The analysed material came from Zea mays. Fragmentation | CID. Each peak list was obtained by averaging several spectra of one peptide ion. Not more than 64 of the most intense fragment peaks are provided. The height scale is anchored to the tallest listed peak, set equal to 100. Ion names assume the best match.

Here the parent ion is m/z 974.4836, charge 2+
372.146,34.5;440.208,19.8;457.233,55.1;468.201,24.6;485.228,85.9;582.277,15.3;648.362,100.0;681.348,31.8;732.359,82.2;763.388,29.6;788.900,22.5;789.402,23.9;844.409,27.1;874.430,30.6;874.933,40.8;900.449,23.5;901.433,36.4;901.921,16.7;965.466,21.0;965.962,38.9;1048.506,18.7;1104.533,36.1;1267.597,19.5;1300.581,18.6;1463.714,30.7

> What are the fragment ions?
372.146 (b4+), 457.233 (a5+), 468.201 (b5-NH3+), 485.228 (b5+), 582.277 (b6+), 648.362 (y6+), 681.348 (b7+), 732.359 (y13++), 763.388 (y7+), 788.900 (y14++), 789.402 (y14++ isotope), 844.409 (b8+), 874.430 (y16++), 874.933 (y16++ isotope), 900.449 (y8+), 901.433 (b9+), 965.466 (parent-H2O++), 965.962 (parent-NH3++), 1048.506 (b10+), 1104.533 (y10+), 1267.597 (y11+), 1300.581 (b12+), 1463.714 (y13+)

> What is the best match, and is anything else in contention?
{"AEGNLPVYGFHDPASFVK": 0.99}

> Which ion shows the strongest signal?
The peak at m/z 648.362 is y6+: the last 6 residues (PASFVK), charge 1+.